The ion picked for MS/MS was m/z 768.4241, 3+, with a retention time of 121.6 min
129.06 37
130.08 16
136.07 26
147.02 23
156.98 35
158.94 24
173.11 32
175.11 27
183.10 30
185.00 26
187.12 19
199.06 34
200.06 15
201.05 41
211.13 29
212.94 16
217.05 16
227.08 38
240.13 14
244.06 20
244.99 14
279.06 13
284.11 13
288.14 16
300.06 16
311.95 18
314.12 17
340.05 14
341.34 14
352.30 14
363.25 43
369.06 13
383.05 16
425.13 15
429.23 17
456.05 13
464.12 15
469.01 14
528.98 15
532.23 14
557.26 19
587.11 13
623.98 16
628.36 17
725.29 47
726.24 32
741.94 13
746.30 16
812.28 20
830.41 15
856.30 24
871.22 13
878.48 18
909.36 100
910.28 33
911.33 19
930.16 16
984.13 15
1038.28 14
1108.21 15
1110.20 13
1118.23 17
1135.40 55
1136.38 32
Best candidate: (+43.01)-LSAEAEKVLALPEPSPAAPTLR, 50%; alternatively LSAEAEK(+43.01)VLALPEPSPAAPTLR, 25%; alternatively another sequence or form, 25%
The fragments leave the site open.
Labelled peaks (top candidate):
129.06 37 a1
130.08 16 ?
136.07 26 ?
147.02 23 ?
156.98 35 b1
158.94 24 ?
173.11 32 ?
175.11 27 y1
183.10 30 ?
185.00 26 ?
187.12 19 ?
199.06 34 ?
200.06 15 ?
201.05 41 ?
211.13 29 ?
212.94 16 ?
217.05 16 ?
227.08 38 ?
240.13 14 ?
244.06 20 b2
244.99 14 ?
279.06 13 y5(2+)
284.11 13 ?
288.14 16 y2
300.06 16 ?
311.95 18 ?
314.12 17 ?
340.05 14 ?
341.34 14 ?
352.30 14 ?
363.25 43 y7(2+)
369.06 13 ?
383.05 16 ?
425.13 15 ?
429.23 17 ?
456.05 13 ?
464.12 15 ?
469.01 14 ?
528.98 15 ?
532.23 14 ?
557.26 19 y5
587.11 13 ?
623.98 16 ?
628.36 17 y6
725.29 47 y7
726.24 32 ?
741.94 13 ?
746.30 16 b14(2+)
812.28 20 y8
830.41 15 y16(2+)
856.30 24 ?
871.22 13 b8
878.48 18 ?
909.36 100 y9
910.28 33 y9+i
911.33 19 ?
930.16 16 ?
984.13 15 ?
1038.28 14 ?
1108.21 15 ?
1110.20 13 ?
1118.23 17 ?
1135.40 55 y11
1136.38 32 y11+i

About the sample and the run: Sample: Homo sapiens. Conditions of this sample: run type: fraction series; material: subcutaneous adipose tissue; fraction: gel slice 1. Enzyme used for proteolysis: trypsin. MS used: Orbitrap Fusion Lumos. Low-resolution MS/MS; allow 0.5 m/z on fragment masses.